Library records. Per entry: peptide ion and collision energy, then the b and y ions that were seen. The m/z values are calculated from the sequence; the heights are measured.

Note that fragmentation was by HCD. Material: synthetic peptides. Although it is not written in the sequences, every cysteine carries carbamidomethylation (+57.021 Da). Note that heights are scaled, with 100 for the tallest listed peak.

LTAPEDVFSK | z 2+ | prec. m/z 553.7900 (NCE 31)
peak(147.113, 6) [y1]
peak(215.139, 39) [b2]
peak(234.145, 10) [y2]
peak(286.176, 2) [b3]
peak(362.679, 1) [y6++]
peak(381.213, 19) [y3]
peak(383.229, 1) [b4]
peak(411.206, 100) [y7++]
peak(446.724, 20) [y8++]
peak(480.282, 14) [y4]
peak(497.248, 1) [y9++]
peak(512.271, 1) [b5]
peak(595.309, 14) [y5]
peak(724.351, 17) [y6]
peak(726.367, 1) [b7]
peak(821.404, 98) [y7]
peak(892.441, 58) [y8]
peak(960.467, 1) [b9]
peak(993.489, 22) [y9]

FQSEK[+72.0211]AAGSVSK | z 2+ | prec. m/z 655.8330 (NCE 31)
peak(147.113, 11) [y1]
peak(234.145, 26) [y2]
peak(276.134, 66) [b2]
peak(333.213, 9) [y3]
peak(363.166, 10) [b3]
peak(410.232, 4) [y8++]
peak(420.245, 8) [y4]
peak(474.753, 2) [y9++]
peak(477.267, 26) [y5]
peak(489.730, 1) [b9++]
peak(492.209, 3) [b4]
peak(518.269, 1) [y10++]
peak(548.304, 34) [y6]
peak(582.299, 1) [y11++]
peak(619.341, 41) [y7]
peak(692.325, 1) [b5]
peak(763.362, 2) [b6]
peak(819.457, 25) [y8]
peak(834.399, 1) [b7]
peak(891.421, 1) [b8]
peak(948.500, 17) [y9]
peak(978.453, 1) [b9]
peak(1035.532, 100) [y10]
peak(1077.521, 1) [b10]
peak(1163.590, 2) [y11]

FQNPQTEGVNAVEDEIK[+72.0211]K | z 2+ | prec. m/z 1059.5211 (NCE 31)
peak(147.113, 21) [y1]
peak(276.134, 100) [b2]
peak(347.229, 45) [y2]
peak(390.177, 54) [b3]
peak(460.313, 14) [y3]
peak(487.230, 10) [b4]
peak(589.356, 17) [y4]
peak(615.289, 8) [b5]
peak(704.383, 16) [y5]
peak(716.336, 10) [b6]
peak(752.380, 8) [y13++]
peak(816.410, 6) [y14++]
peak(833.425, 27) [y6]
peak(845.379, 5) [b7]
peak(864.936, 66) [y15++]
peak(921.958, 9) [y16++]
peak(932.494, 21) [y7]
peak(1001.469, 8) [b9]
peak(1003.531, 15) [y8]
peak(1115.512, 2) [b10]
peak(1117.573, 47) [y9]
peak(1186.549, 2) [b11]
peak(1216.642, 7) [y10]
peak(1273.663, 45) [y11]
peak(1402.706, 25) [y12]
peak(1503.754, 19) [y13]
peak(1631.812, 12) [y14]
peak(1658.729, 2) [b15]
peak(1728.865, 28) [y15]

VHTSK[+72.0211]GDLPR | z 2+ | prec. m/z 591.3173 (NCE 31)
peak(175.119, 38) [y1]
peak(237.135, 85) [b2]
peak(272.172, 21) [y2]
peak(338.182, 12) [b3]
peak(379.214, 5) [y6++]
peak(385.256, 30) [y3]
peak(399.193, 7) [b7++]
peak(425.214, 5) [b4]
peak(541.783, 33) [y9++]
peak(557.304, 8) [y5]
peak(625.330, 3) [b5]
peak(682.352, 5) [b6]
peak(757.420, 11) [y6]
peak(797.379, 1) [b7]
peak(844.452, 27) [y7]
peak(945.500, 100) [y8]

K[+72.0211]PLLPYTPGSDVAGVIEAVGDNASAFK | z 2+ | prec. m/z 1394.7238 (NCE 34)
peak(294.181, 13) [y2]
peak(298.176, 34) [b2]
peak(365.218, 12) [y3]
peak(411.260, 100) [b3]
peak(524.344, 50) [b4]
peak(809.379, 30) [y8]
peak(885.508, 12) [b7]
peak(908.447, 14) [y9]
peak(1108.527, 16) [y11]
peak(1377.701, 14) [y14]

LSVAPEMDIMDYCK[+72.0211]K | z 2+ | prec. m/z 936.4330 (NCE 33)
peak(147.113, 44) [y1]
peak(201.123, 100) [b2]
peak(300.192, 95) [b3]
peak(347.229, 69) [y2]
peak(371.229, 33) [b4]

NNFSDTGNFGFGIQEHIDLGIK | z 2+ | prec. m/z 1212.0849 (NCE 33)
peak(147.113, 29) [y1]
peak(229.093, 100) [b2]
peak(260.197, 10) [y2]
peak(317.218, 36) [y3]
peak(376.162, 56) [b3]
peak(430.302, 59) [y4]
peak(463.194, 7) [b4]
peak(545.329, 42) [y5]
peak(578.221, 5) [b5]
peak(658.413, 25) [y6]
peak(679.268, 4) [b6]
peak(795.472, 46) [y7]
peak(924.515, 19) [y8]
peak(1052.573, 19) [y9]
peak(1165.658, 6) [y10]
peak(1222.679, 35) [y11]
peak(1369.747, 9) [y12]
peak(1426.769, 40) [y13]
peak(1573.837, 16) [y14]
peak(1744.902, 10) [y16]
peak(1845.949, 5) [y17]

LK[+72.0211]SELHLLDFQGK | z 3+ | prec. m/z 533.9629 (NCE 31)
peak(147.113, 100) [y1]
peak(201.123, 27) [b3++]
peak(204.134, 83) [y2]
peak(240.134, 7) [y4++]
peak(265.645, 1) [b4++]
peak(314.207, 64) [b2]
peak(322.187, 22) [b5++]
peak(332.193, 23) [y3]
peak(390.716, 69) [b6++]
peak(401.239, 8) [b3]
peak(447.258, 33) [b7++]
peak(479.261, 86) [y4]
peak(530.282, 12) [b4]
peak(535.803, 30) [y9++]
peak(561.314, 16) [b9++]
peak(594.288, 40) [y5]
peak(600.325, 13) [y10++]
peak(634.848, 10) [b10++]
peak(643.841, 53) [y11++]
peak(698.877, 5) [b11++]
peak(707.372, 73) [y6]
peak(743.899, 53) [y12++]
peak(780.425, 27) [b6]
peak(820.456, 60) [y7]
peak(893.509, 13) [b7]
peak(957.515, 27) [y8]
peak(1006.593, 3) [b8]
peak(1070.599, 5) [y9]
peak(1121.620, 8) [b9]
peak(1199.642, 2) [y10]
peak(1268.688, 8) [b10]
peak(1286.674, 2) [y11]

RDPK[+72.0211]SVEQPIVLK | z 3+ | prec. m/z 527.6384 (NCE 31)
peak(147.113, 100) [y1]
peak(260.197, 45) [y2]
peak(272.135, 32) [b2]
peak(285.156, 24) [b4++]
peak(285.205, 15) [y5++]
peak(328.672, 20) [b5++]
peak(359.265, 24) [y3]
peak(378.206, 4) [b6++]
peak(442.727, 3) [b7++]
peak(472.349, 3) [y4]
peak(506.806, 5) [y9++]
peak(555.283, 3) [b9++]
peak(569.304, 43) [b4]
peak(569.402, 64) [y5]
peak(611.825, 7) [b10++]
peak(655.390, 2) [y11++]
peak(656.336, 59) [b5]
peak(661.359, 47) [b11++]
peak(697.461, 20) [y6]
peak(717.901, 2) [b12++]
peak(755.405, 36) [b6]
peak(826.503, 53) [y7]
peak(884.447, 14) [b7]
peak(925.572, 4) [y8]
peak(1012.506, 9) [b8]
peak(1012.604, 4) [y9]
peak(1222.643, 1) [b10]
peak(1321.711, 1) [b11]

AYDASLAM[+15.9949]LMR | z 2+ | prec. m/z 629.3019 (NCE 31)
peak(175.119, 100) [y1]
peak(235.108, 22) [b2]
peak(306.159, 6) [y2]
peak(350.135, 31) [b3]
peak(419.243, 7) [y3]
peak(421.172, 3) [b4]
peak(508.204, 3) [b5]
peak(566.279, 15) [y4]
peak(593.783, 3) [y10++]
peak(621.288, 1) [b6]
peak(637.316, 20) [y5]
peak(750.400, 15) [y6]
peak(837.432, 25) [y7]
peak(839.360, 1) [b8]
peak(908.469, 21) [y8]
peak(952.444, 2) [b9]
peak(1023.496, 20) [y9]
peak(1083.485, 1) [b10]

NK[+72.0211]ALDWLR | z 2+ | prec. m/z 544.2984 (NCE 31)
peak(175.119, 20) [y1]
peak(250.147, 1) [b4++]
peak(288.203, 6) [y2]
peak(315.166, 51) [b2]
peak(386.203, 15) [b3]
peak(474.282, 26) [y3]
peak(487.277, 3) [y7++]
peak(499.287, 2) [b4]
peak(589.309, 21) [y4]
peak(614.314, 1) [b5]
peak(702.393, 41) [y5]
peak(773.430, 100) [y6]
peak(913.478, 1) [b7]
peak(973.547, 3) [y7]